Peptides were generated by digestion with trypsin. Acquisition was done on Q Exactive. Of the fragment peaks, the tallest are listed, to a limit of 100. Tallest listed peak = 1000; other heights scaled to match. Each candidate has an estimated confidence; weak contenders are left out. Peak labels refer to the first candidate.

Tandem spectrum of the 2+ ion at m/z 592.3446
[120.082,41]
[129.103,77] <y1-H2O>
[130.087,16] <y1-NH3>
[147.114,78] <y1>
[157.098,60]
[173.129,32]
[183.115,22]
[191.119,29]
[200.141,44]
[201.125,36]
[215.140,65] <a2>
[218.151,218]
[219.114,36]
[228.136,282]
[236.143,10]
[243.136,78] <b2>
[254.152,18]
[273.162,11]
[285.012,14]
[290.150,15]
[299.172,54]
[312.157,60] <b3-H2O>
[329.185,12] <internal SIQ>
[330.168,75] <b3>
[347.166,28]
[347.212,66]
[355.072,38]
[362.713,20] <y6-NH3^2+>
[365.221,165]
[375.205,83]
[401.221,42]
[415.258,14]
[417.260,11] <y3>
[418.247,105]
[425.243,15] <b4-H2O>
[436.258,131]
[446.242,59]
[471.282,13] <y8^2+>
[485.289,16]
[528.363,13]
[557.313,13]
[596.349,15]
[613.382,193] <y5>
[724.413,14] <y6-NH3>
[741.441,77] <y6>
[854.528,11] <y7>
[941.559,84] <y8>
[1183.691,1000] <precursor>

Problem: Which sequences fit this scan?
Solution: IESIQPVNRK, probability 99%

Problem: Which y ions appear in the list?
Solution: y1, y3, y5, y6, y7 and y8.

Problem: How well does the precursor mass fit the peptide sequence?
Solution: Taking 592.3433 as the calculated m/z, the error equals +2.2 ppm.